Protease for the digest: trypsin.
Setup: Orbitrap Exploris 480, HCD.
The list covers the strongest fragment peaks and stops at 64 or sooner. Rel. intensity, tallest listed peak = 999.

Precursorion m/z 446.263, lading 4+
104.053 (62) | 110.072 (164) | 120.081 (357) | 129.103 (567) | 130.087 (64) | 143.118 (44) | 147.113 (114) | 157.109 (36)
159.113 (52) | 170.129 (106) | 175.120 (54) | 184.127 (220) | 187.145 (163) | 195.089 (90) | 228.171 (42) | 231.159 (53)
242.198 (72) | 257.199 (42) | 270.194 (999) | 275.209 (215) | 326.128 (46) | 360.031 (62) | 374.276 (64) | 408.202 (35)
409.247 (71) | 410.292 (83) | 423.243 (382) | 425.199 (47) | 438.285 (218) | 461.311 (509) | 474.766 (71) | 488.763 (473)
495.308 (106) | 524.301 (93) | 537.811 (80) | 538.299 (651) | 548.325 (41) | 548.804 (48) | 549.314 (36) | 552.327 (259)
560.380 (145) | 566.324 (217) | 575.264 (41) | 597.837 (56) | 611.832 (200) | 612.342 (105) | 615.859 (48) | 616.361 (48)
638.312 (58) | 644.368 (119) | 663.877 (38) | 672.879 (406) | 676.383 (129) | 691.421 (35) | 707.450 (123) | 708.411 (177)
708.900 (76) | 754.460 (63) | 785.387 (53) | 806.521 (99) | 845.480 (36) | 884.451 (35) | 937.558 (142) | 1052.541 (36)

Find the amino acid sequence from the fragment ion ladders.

Precursor at m/z 446.263 and 4+, hence neutral mass 1781.023 Da.

From a start of water plus a proton (19.018), the y ions read from the C-terminal end:
y1 147.113: +128.095 = K
y2 275.209: +128.096 = K
y3 374.276: +99.067 = V
y4 461.311: +87.035 = S
y5 560.380: +99.069 = V
y6 707.450: +147.070 = F
y7 806.521: +99.071 = V
y8 937.558: +131.037 = M
What remains between the final y ion and the whole peptide (MH+)? 844.47 = a gap of unknown composition

b ladder as read from the N-terminus, with a proton (1.007) as the base:
b2 270.194: +269.187 = a gap that may be L/I + R (this step gives no order)
b4 438.285: +168.091 = a gap that may be A + P (this step gives no order)
b5 495.308: +57.023 = G
b6 552.327: +57.019 = G
b(n) 708.411: +156.084 = a gap that may be R, or G + V (this step gives no order)
b(n) 845.480: +137.069 = H

Partial sequence: [269.187][168.091]GG[156.084]HMVFVSVKK.

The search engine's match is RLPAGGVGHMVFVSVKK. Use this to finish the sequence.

- RL: calculated 269.185, observed 269.187
- PA: calculated 168.090, observed 168.091
- VG: calculated 156.090, observed 156.084
Whole peptide: calculated 1781.013 Da, measured 1781.023.

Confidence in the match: near certain, 99%
Fragment matches:
104.053	M immonium
110.072	H immonium
120.081	F immonium
129.103	y1-18
130.087	y1-17
147.113	y1
175.120	b3-18^2+
184.127	b3^2+
195.089	int(GH)
228.171	int(VK)
231.159	y4^2+
242.198	a2
257.199	y2-18
270.194	b2
275.209	y2
326.128	int(GHM)
374.276	y3
410.292	a4
423.243	b9^2+
425.199	int(VGHM)
438.285	b4
461.311	y4
488.763	b10^2+
495.308	b5
537.811	y9^2+
538.299	b11^2+
552.327	b6
560.380	y5
566.324	y10^2+
611.832	b12^2+
615.859	y11^2+
616.361	y11^2+ isotope
644.368	y12^2+
663.877	y13-18^2+
672.879	y13^2+
707.450	y6
708.411	b8
806.521	y7
845.480	b9
937.558	y8